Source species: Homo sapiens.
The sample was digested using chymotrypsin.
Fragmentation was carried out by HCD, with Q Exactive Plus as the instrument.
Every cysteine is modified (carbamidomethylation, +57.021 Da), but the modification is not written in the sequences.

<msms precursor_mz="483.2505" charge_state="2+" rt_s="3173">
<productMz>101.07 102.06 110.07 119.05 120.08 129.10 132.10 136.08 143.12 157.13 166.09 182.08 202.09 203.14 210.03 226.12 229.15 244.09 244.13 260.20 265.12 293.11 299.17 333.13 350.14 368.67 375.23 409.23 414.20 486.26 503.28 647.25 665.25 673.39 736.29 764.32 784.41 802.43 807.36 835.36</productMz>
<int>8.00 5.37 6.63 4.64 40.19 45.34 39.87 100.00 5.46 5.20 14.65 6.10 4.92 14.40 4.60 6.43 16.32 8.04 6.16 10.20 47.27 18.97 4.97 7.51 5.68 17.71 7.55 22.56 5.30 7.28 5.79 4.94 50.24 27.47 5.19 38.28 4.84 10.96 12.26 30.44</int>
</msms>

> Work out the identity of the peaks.
Imm-Q at 101.07, Imm-E at 102.06, y1 at 132.10, Imm-Y at 136.08, internal QD at 244.09, internal DK at 244.13, y2 at 260.20, a2 at 265.12, b2 at 293.11, internal GLQ at 299.17, b3 at 350.14, y3 at 375.23, internal GLQD at 414.20, y4-NH3 at 486.26, y4 at 503.28, y6 at 673.39, y7-H2O at 784.41, y7 at 802.43

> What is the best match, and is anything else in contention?
  YEGLQDKL (secure, 99%)

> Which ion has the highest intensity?
m/z: 136.08 | Ion: Imm-Y | Description: the immonium ion of tyrosine

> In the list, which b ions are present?
b2 and b3.